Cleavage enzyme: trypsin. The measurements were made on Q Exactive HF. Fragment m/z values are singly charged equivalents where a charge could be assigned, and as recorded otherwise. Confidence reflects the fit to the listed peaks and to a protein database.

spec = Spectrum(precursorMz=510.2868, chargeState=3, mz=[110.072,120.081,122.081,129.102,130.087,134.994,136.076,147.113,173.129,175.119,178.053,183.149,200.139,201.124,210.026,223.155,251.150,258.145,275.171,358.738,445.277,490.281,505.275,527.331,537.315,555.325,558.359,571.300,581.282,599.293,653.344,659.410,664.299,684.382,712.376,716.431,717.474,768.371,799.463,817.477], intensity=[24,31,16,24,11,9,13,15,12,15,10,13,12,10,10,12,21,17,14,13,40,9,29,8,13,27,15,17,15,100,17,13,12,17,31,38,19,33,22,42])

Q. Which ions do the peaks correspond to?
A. immonium H (110.072); immonium F (120.081); y1-H2O (129.102); y1-NH3 (130.087); y1 (147.113); a2 (223.155); b2 (251.150); y2-NH3 (258.145); y2 (275.171); y4 (445.277); y5 (558.359); b12 2+ (571.300); b6-H2O (581.282); b6 (599.293); y6 (659.410); a7 (684.382); b7 (712.376); y7 (716.431); y8-H2O (799.463); y8 (817.477)

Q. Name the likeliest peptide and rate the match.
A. HLGSFGITGTLGLQK
Confidence: secure

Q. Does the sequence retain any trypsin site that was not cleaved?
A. Zero.